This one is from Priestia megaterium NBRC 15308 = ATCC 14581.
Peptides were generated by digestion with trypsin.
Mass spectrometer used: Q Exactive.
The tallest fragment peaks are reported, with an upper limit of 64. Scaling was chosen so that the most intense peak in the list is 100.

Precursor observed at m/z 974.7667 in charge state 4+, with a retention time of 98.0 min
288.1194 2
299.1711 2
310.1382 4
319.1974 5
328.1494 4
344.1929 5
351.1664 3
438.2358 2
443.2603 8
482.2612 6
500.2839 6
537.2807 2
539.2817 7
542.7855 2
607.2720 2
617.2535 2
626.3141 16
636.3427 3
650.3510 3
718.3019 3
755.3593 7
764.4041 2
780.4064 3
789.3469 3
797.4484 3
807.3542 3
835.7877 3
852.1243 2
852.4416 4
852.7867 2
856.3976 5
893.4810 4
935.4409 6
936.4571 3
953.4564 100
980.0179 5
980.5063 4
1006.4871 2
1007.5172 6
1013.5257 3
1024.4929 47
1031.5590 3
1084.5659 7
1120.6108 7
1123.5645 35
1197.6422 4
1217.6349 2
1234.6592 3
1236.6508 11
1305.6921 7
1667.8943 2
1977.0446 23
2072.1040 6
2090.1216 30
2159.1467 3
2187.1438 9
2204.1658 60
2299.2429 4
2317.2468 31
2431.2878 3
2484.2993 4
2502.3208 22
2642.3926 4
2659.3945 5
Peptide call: SKQVGPSITDAIGQSVVHTALNLNASAIVAPTESGYTAK (firm, 99%)
PTMs: none
Formula: C169H279N47O58
Matched intensity: 86%
Bond coverage: 26 of 38
Organism: Priestia megaterium
Order not fixed by the main ion series: S1-Q3, S7-I8, T9-D10, Q14-V17, H18-A20, S26-A27, T37-K39
Interpreted peaks:
y9	953.4564
b22	2204.1658
y10	1024.4929
y11	1123.5645
b23	2317.2468
b21	2090.1216
b20	1977.0446
b25	2502.3208
y6	626.3141
y12	1236.6508
b22-NH3	2187.1438
b4	443.2603
y7	755.3593
b11	1084.5659
y5	539.2817
b5	500.2839
b21-H2O	2072.1040
y9-H2O	935.4409
y4	482.2612
b3	344.1929
b20-H2O++	980.0179
y3	319.1974
y8	856.3976
b25-H2O	2484.2993
b12	1197.6422
b23-H2O	2299.2429
b20-NH3++	980.5063
PTE internal	328.1494
y26	2642.3926
PTE-H2O internal	310.1382
b24	2431.2878
b10	1013.5257
b8	797.4484
b6++	299.1711
b17	1667.8943
TDA internal	288.1194
y10-H2O	1006.4871
b11++	542.7855